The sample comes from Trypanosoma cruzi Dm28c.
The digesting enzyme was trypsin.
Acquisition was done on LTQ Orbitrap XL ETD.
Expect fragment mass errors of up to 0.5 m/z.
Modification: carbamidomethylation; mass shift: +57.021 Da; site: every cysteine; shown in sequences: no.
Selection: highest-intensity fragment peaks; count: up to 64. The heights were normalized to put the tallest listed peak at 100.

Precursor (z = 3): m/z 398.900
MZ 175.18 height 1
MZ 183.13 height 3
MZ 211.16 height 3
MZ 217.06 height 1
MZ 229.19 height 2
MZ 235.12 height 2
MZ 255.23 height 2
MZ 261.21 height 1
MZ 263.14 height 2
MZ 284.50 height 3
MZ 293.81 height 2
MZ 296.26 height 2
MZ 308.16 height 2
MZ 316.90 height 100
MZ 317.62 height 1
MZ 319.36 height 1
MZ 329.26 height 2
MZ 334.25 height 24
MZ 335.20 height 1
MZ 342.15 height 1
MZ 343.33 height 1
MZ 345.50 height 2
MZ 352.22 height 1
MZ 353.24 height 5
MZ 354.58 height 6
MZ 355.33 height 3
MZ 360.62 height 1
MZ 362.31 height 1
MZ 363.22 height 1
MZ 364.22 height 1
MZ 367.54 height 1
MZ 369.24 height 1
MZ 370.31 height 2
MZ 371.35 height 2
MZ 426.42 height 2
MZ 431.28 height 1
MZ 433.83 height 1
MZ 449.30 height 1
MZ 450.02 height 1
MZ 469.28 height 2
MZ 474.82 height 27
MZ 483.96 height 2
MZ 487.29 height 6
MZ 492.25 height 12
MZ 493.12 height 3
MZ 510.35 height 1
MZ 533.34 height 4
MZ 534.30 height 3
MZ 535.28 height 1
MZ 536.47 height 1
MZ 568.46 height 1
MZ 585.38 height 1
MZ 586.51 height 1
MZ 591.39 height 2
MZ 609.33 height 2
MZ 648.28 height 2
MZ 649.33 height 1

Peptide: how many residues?
It has 12 residues.

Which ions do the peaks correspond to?
329.26 y3, 487.29 y5, 533.34 y11²⁺, 609.33 b6, 334.25 y7-H2O²⁺, 474.82 y10-H2O²⁺, 211.16 b2-H2O, 308.16 b3-H2O, 492.25 b5-H2O, 591.39 b6-H2O, 493.12 b5-H2O isotope

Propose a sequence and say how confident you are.
EVPAIVVGTPGR
Reliability: almost certain
Also possible: n/a

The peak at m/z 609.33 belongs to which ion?
Ion: b6. m/z: 609.33. Corresponds to the first 6 residues (EVPAIV), charge 1+.